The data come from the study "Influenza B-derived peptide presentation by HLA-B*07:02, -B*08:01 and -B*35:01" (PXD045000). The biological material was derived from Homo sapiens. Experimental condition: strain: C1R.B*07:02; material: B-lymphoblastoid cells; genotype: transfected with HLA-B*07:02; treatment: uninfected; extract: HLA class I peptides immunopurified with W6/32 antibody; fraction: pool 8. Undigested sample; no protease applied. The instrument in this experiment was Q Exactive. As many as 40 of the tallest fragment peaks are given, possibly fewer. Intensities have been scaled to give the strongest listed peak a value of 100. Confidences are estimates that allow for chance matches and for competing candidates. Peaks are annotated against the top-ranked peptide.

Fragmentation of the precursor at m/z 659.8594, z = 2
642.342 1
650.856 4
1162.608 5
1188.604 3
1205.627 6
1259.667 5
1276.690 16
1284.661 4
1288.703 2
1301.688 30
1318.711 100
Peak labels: precursor-H2O^2+ = 650.86, y9 = 1162.61, precursor = 1318.71
Top candidate: RPRSSHRYFL
Est. probability: 0.60
Other candidates: something else (confidence 0.40)
Observed mass: 1317.704 Da